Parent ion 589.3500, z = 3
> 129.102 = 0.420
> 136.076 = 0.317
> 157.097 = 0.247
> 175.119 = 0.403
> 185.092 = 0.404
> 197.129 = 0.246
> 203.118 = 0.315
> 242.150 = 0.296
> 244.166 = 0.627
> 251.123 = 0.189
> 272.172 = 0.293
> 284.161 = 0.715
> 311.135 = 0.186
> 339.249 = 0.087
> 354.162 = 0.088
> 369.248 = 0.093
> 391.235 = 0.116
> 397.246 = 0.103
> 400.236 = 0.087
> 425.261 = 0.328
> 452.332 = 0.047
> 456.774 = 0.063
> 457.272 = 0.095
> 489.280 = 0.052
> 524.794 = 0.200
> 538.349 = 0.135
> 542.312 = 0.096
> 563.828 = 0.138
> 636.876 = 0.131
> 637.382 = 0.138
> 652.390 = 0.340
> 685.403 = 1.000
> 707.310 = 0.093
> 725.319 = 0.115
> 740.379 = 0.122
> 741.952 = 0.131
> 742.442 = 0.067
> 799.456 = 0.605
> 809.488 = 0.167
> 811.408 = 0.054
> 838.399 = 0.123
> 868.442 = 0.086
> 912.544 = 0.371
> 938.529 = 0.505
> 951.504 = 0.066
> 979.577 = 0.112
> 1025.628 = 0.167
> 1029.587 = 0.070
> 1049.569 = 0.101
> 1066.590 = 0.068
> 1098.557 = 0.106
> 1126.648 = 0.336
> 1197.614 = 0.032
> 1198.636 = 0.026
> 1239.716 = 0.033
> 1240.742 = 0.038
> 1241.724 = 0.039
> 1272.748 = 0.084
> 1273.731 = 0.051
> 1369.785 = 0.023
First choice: unknown
Precursor neutral mass: 1765.028 Da

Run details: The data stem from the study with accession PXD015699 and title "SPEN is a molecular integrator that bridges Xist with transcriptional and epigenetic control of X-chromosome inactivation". The sample was prepared from Mus musculus. Sample conditions: material: nuclear extract; extract: GFP-trap immunoprecipitate. Digest: trypsin. Instrument: Q Exactive HF-X, HCD.